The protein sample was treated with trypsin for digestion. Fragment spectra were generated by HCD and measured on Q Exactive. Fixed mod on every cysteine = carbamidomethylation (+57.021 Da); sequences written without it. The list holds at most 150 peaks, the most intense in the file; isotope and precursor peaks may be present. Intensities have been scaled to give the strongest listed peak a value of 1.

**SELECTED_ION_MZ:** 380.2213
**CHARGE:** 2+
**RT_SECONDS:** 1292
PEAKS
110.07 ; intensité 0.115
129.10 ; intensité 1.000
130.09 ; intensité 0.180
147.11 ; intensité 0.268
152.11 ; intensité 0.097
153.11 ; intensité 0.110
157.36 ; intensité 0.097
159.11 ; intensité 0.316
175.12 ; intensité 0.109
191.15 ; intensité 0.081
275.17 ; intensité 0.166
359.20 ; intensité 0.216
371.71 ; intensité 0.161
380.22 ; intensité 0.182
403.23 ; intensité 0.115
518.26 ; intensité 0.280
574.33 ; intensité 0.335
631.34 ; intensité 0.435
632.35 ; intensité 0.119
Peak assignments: y1 147.11, y3 275.17, y4 403.23, y5 518.26, y6 631.34, y1-18 129.10, y1-17 130.09, parent-17^2 371.71, parent^2 380.22, y6 M+1 632.35
Assignment: KLDQAGK (confident)
Error: -0.8 ppm
Intensity explained: 66%
Bonds covered: 5 of 6
Observed mass: 758.428 Da
Order not shown by the fragments: A5-G6